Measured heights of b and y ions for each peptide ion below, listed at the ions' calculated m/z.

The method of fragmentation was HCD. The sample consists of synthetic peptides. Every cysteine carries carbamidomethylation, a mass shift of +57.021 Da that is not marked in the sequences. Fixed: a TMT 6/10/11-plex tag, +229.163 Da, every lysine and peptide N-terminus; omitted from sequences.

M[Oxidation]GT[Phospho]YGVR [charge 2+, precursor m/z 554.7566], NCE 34
175.119 = 100 <y1+>
274.187 = 8 <y2+>
331.209 = 14 <y3+>
377.206 = 6 <b1+>
434.227 = 5 <b2+>
494.272 = 92 <y4+>
615.241 = 3 <b3+>
732.308 = 2 <y6+>
835.326 = 5 <b5+>
934.394 = 8 <b6+>

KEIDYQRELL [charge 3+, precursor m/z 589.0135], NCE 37
132.102 = 7 <y1+>
245.186 = 6 <y2+>
294.218 = 8 <b1++>
358.739 = 32 <b2++>
415.281 = 9 <b3++>
472.794 = 100 <b4++>
530.330 = 4 <y4+>
554.326 = 24 <b5++>
587.428 = 1 <b1+>
618.355 = 19 <b6++>
658.388 = 3 <y5+>
716.471 = 1 <b2+>
817.469 = 1 <b9++>
821.452 = 34 <y6+>
936.479 = 9 <y7+>
944.582 = 1 <b4+>
1049.563 = 6 <y8+>
1178.605 = 5 <y9+>

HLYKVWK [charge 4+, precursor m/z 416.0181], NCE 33
184.118 = 12 <b1++>
240.660 = 8 <b2++>
281.681 = 2 <y2++>
322.192 = 13 <b3++>
331.215 = 1 <y3++>
334.216 = 71 <b4+++>
340.232 = 2 <y4+++>
367.229 = 100 <b1+>
376.276 = 78 <y1+>
480.313 = 68 <b2+>
500.821 = 80 <b4++>
509.844 = 64 <y4++>
550.355 = 17 <b5++>
562.355 = 72 <y2+>
591.376 = 23 <y5++>
643.377 = 3 <b3+>
647.918 = 2 <y6++>
661.423 = 14 <y3+>

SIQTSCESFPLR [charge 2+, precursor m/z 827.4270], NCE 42
175.119 = 98 <y1+>
288.203 = 6 <y2+>
317.202 = 100 <b1+>
385.256 = 40 <y3+>
430.286 = 46 <b2+>
532.324 = 16 <y4+>
558.345 = 47 <b3+>
619.356 = 33 <y5+>
659.393 = 22 <b4+>
746.425 = 15 <b5+>
748.399 = 6 <y6+>
906.455 = 10 <b6+>
908.429 = 4 <y7+>
995.461 = 10 <y8+>
1035.498 = 16 <b7+>
1096.509 = 9 <y9+>
1122.530 = 10 <b8+>
1224.568 = 8 <y10+>

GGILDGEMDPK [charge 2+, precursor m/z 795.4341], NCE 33
287.192 = 1 <b1+>
344.213 = 4 <b2+>
376.276 = 6 <y1+>
457.297 = 8 <b3+>
473.328 = 100 <y2+>
570.381 = 7 <b4+>
588.355 = 1 <y3+>
685.408 = 27 <b5+>
742.430 = 1 <b6+>
871.472 = 7 <b7+>
905.460 = 8 <y6+>
1002.513 = 4 <b8+>
1020.487 = 4 <y7+>
1117.540 = 60 <b9+>
1133.571 = 1 <y8+>